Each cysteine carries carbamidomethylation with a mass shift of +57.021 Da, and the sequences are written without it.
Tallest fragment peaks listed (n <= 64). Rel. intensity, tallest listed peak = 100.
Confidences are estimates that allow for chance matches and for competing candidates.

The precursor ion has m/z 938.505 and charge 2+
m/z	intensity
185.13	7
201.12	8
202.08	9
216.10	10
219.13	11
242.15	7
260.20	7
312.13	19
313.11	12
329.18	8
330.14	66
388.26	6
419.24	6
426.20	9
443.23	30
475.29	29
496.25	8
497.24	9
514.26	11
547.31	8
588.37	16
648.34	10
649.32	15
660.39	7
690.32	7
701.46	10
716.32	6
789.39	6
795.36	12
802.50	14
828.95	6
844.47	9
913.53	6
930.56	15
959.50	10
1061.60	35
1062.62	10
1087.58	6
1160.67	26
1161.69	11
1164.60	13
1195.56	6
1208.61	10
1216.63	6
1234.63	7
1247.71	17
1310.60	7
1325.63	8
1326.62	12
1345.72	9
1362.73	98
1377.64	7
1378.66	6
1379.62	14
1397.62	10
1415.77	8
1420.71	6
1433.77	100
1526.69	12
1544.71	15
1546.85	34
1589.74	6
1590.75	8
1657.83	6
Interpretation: NSQLAN[Deamidated]SVMQTLLSQLK, probability 99%
Chemical formula: C79H138N22O28S; Calculated mass: 1874.9772 Da; Explained intensity: 68%; Protein: Fanconi anemia group I protein (FANCI, Q9NVI1); Position in protein: 616-632; Observed mass: 1874.995 Da
Ions assigned: 185.13 (internal LA); 201.12 (internal LS); 202.08 (b2); 216.10 (internal SQ); 242.15 (internal QL); 260.20 (y2); 312.13 (b3-H2O); 313.11 (b3-NH3); 329.18 (internal SQL); 330.14 (b3); 388.26 (y3); 426.20 (b4-NH3); 443.23 (b4); 475.29 (y4); 496.25 (b5-H2O); 497.24 (b5-NH3); 514.26 (b5); 588.37 (y5); 701.46 (y6); 716.32 (b7); 802.50 (y7); 828.95 (y15-H2O²⁺); 930.56 (y8); 1061.60 (y9); 1160.67 (y10); 1247.71 (y11); 1362.73 (y12); 1415.77 (y13-H2O); 1433.77 (y13); 1546.85 (y14)

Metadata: In terms of species, the sample is from Homo sapiens. Recorded for this sample: run type: fraction series; material: cell lysate tryptic digest; method: 2D SCX-RP UHPLC-MS/MS, long gradients; fraction: SCX 10 mM salt step. The digesting enzyme was trypsin. Fragmentation: HCD.